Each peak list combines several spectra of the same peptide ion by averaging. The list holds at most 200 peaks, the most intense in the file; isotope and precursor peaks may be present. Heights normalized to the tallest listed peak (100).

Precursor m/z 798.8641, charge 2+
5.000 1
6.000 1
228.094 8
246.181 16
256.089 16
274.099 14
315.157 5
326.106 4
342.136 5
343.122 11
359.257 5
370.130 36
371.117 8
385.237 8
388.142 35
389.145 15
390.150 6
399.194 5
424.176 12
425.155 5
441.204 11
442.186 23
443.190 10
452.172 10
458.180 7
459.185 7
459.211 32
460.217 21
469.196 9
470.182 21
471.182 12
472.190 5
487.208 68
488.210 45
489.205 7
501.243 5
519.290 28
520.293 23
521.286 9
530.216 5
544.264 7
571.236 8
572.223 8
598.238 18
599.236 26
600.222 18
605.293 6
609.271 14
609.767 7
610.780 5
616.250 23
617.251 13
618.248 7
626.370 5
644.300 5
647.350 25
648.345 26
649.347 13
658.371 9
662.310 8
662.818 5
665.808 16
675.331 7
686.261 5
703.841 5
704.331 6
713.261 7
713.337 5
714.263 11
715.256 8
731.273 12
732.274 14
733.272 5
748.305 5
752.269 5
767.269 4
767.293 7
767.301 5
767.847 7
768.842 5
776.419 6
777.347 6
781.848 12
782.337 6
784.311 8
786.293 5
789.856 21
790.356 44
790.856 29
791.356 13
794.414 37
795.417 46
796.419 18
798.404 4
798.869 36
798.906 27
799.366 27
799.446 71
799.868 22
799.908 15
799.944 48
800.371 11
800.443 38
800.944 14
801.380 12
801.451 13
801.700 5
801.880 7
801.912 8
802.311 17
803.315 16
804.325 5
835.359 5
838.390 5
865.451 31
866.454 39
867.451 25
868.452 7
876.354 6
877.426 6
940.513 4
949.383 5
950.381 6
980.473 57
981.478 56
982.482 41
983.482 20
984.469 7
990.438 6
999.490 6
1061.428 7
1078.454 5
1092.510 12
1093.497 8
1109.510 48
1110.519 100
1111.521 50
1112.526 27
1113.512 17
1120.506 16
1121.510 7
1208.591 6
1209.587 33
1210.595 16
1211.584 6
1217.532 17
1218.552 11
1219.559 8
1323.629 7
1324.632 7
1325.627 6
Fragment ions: y9 (1110.519); b5 (487.208); y9 iso1 (1111.521); y6 (795.417); b5 iso1 (488.210); precursor-17^2+ (790.356); y7 (866.454); precursor^2+ (798.869); b4-18 (370.130); b4 (388.142); y10 (1209.587); a5 (459.211); precursor-17^2+ iso1 (790.856); y4 (519.290); precursor^2+ iso1 (799.366); y9 iso2 (1112.526); y5 (648.345); b6-17 (599.236); y7 iso1 (867.451); b6 (616.250); precursor^2+ iso2 (799.868); b5-17 (470.182); precursor-18^2+ (789.856); y6 iso1 (796.419); b6-18 (598.238); b8 (802.311); y9 iso3 (1113.512); y10 iso1 (1210.595); y2 (246.181); b8 iso1 (803.315); b3-18 (256.089); b4 iso1 (389.145); b3 (274.099); b6 iso1 (617.251); y5 iso1 (649.347); precursor-17^2+ iso2 (791.356); b7 (731.273); y9-18 (1092.510); b5-17 iso1 (471.182); b7-17 (714.263); precursor^2+ iso3 (800.371); b5-18 (469.196); y9-17 (1093.497); b4-17 (371.117); b8-18 (784.311); b7-17 iso1 (715.256); y11^2+ (662.310); b7-18 (713.261); y11 iso1 (1324.632); y7 iso2 (868.452); b5 iso2 (489.205); y11 (1323.629); b6 iso2 (618.248); internal NVED (458.180); b10-17 (1061.428); y10^2+ (605.293); y11 iso2 (1325.627); y12-17^2+ (704.331); y10 iso2 (1211.584); b4 iso2 (390.150); b8 iso2 (804.325); y11^2+ iso1 (662.818); b10 (1078.454); y3 (359.257); y12-18^2+ (703.841); b9 (949.383); b5-17 iso2 (472.190)
Candidate sequences:
1) DGTNVEDAFQ[+0.9840]C[+57.0215]IVK: 0.99
PTMs: deamidation on Q10 and carbamidomethylation on C11 | Formula: C67H105N17O26S | Calculated mass: 1595.7137 Da | Cleavages seen: 10 of 13 | Residues whose order the peaks leave open: D1-T3, V13-K14

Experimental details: The sample was sourced from Zea mays. Method used for fragmentation: CID.